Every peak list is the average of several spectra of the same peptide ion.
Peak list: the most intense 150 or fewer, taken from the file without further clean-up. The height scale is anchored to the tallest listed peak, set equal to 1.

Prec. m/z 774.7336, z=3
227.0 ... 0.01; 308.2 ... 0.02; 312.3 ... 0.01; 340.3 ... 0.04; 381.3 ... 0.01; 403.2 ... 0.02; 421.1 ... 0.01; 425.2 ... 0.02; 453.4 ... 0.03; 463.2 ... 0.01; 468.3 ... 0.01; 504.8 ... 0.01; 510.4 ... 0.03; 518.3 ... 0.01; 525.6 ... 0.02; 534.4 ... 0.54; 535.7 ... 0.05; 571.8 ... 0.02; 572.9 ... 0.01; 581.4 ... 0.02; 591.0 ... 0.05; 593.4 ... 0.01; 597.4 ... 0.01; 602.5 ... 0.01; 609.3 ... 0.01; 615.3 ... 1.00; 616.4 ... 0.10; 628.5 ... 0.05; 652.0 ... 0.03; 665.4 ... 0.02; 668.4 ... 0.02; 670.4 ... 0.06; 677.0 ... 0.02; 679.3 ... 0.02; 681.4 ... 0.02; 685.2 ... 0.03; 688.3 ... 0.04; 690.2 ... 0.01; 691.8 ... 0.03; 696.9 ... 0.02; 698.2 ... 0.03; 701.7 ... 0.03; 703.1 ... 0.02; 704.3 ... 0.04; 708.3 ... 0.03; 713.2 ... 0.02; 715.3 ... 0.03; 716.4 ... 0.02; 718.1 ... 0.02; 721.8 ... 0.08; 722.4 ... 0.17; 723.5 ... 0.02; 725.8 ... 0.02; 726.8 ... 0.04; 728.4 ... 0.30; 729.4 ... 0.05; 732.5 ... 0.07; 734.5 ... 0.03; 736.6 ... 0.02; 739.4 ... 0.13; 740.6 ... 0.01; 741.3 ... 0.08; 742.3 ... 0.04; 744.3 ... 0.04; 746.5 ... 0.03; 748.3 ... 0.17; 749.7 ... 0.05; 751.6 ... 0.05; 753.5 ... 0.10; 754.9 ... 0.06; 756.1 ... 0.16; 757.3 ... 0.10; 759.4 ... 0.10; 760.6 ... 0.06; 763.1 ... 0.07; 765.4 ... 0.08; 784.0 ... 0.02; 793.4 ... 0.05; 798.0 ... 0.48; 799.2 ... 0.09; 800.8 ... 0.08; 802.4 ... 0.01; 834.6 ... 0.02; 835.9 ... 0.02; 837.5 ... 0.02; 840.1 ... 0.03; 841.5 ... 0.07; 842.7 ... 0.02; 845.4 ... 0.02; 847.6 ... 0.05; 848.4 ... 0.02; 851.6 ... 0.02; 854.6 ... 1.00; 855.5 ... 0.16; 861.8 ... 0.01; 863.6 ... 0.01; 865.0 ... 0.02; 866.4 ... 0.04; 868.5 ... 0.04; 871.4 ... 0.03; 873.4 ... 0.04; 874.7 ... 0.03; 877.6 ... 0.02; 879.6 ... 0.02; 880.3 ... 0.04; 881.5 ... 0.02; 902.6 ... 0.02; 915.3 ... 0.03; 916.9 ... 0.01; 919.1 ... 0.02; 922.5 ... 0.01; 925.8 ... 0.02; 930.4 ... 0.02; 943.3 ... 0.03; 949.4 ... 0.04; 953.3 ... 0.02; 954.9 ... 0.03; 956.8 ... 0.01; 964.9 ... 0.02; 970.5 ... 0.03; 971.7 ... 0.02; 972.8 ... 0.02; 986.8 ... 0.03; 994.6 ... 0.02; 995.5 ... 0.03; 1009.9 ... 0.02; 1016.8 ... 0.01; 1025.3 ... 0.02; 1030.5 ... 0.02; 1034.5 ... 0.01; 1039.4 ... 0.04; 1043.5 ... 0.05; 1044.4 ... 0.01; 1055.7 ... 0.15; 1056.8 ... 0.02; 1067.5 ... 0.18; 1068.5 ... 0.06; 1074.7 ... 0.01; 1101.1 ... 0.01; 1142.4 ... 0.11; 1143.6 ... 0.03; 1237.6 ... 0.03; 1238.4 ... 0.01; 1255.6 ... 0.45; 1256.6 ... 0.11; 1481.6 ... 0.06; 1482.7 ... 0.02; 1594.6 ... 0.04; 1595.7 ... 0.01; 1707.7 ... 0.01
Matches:
1. LVPDPAEASDFLPELIPDVER 99%
Modifications: none | Elemental formula: C105H164N24O35 | Share of listed intensity explained: 57% | Protein match: mRNA export factor elf1 (elf1, O14134) | Residues: 285-305 | Protein's organism: Schizosaccharomyces pombe | Residues the ladder does not order: L1-V2, P3-D4, P5-E7, P17-D18, V19-R21
Peaks accounted for:
* 403.2 = y3
* 425.2 = b4
* 534.4 = y9++
* 591.0 = y10++
* 615.3 = y5
* 616.4 = y5 13C
* 704.3 = b7-H2O
* 721.8 = y12++
* 722.4 = b7
* 723.5 = b7 13C
* 728.4 = y6
* 729.4 = y6 13C
* 741.3 = b14++
* 793.4 = b8
* 798.0 = b15++
* 841.5 = y7
* 854.6 = b16++
* 949.4 = y17++
* 970.5 = y8
* 995.5 = b10
* 1055.7 = y19++
* 1067.5 = y9
* 1068.5 = y9 13C
* 1142.4 = b11
* 1143.6 = b11 13C
* 1237.6 = b12-H2O
* 1238.4 = b12-H2O 13C
* 1255.6 = b12
* 1256.6 = b12 13C

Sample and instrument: Material from Schizosaccharomyces pombe was analysed. The data were collected using CID fragmentation. The fragment scans are low resolution (about ±0.5 m/z).